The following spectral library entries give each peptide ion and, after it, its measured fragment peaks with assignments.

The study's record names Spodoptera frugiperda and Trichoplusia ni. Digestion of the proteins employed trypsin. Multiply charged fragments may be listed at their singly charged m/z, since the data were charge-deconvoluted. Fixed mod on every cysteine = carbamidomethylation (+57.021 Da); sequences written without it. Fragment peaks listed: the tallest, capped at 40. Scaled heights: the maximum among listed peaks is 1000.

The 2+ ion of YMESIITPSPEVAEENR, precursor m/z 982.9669
110.072:39
136.076:147 imm(Y)
175.119:68 y1
201.124:40 internal SI
205.097:43
215.139:39 internal IT
219.113:112
237.123:66
261.090:94 internal ME
267.116:281 a2
276.134:43
277.155:40
289.162:95 y2
295.111:241 b2
312.156:86
330.112:77 internal MES-H2O
346.176:79
348.122:58 internal MES
363.177:44
418.205:48 y3
424.154:111 b3
443.196:42
493.173:153 b4-H2O
511.185:83 b4
579.250:39
596.276:59
606.257:72 b5-H2O
618.284:44 y5
717.354:69 y6
792.354:46
943.448:127 y8
1030.481:60 y9
1057.528:60
1110.510:70 y10-NH3
1127.532:1000 y10
1184.553:160
1228.580:522 y11
1341.665:508 y12
1454.745:52 y13
1541.780:56 y14
Assignment confidence: 0.99

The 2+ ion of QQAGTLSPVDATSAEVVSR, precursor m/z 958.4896
128.082:51
129.066:74 internal AG
146.093:116
175.119:128 y1
211.120:53
212.103:142 internal AGT-H2O
230.114:53 internal AGT
239.114:160 b2-H2O
240.098:224 b2-NH3
257.125:162 b2
262.152:76 y2
310.151:70 b3-H2O
311.135:160 b3-NH3
325.186:51
328.161:73 b3
361.218:67 y3
368.157:77 b4-NH3
450.210:65
451.193:362
460.288:98 y4
469.205:165 b5-NH3
536.283:68
564.279:80
581.303:61 b6-H2O
651.312:62
668.331:83 b7-H2O
747.401:81 y7
848.446:104 y8
919.485:352 y9
940.555:51
1034.511:183 y10
1133.575:62 y11
1212.619:56 y12-H2O
1230.633:1000 y12
1317.664:618 y13
1430.750:200 y14
1531.800:62 y15
1588.820:140 y16
1659.857:172 y17
1897.962:286
Assignment confidence: 0.99

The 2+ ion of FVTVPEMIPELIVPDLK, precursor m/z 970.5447
120.081:378 imm(F)
129.102:68 y1-H2O
136.076:37
147.113:60 y1
173.129:139 internal VT-CO
183.113:44 internal VT-H2O
199.107:71 internal PE-CO
201.123:92 internal VT
213.087:57 internal PD
219.149:439 a2
227.103:362 internal PE
247.144:495 b2
260.197:202 y2
304.166:73
326.171:60 internal VPE
330.181:1000 b3-H2O
339.166:127
340.188:226 internal IPE
348.191:479 b3
358.143:460 internal PEM
401.254:83
425.280:81
429.250:123 b4-H2O
443.232:153
452.251:63
453.270:294 internal IPEL
471.227:180 internal PEMI
472.279:483 y4
524.346:68
552.340:222 internal PELIV
571.347:127 y5
697.310:40
795.367:89
797.509:38 y7
810.410:136
909.480:45
923.493:130
1022.557:71
1023.605:495 y9
1493.828:243 y13
Assignment confidence: 0.99

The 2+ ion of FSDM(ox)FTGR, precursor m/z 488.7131
110.071:92
120.081:1000 imm(F)
129.102:105
136.076:50
143.118:43
147.113:55
158.092:78 y1-NH3
162.091:77
169.097:42
169.133:134
175.119:223 y1
187.107:58
207.113:148 a2
217.137:88
229.130:43
232.140:54 y2
235.107:37 b2
246.156:430
262.139:40
288.202:47
316.163:39 y3-NH3
333.188:81 y3
339.202:48
389.196:48
480.256:141 y4
563.293:171 y5-CH4SO
627.292:48 y5
648.371:93
658.441:43
667.285:109
678.319:200 y6-CH4SO
713.399:45
730.423:189
742.317:44 y6
747.339:63
765.351:220 y7-CH4SO
798.326:43
829.346:61 y7
869.439:51
975.569:134
Assignment confidence: 0.99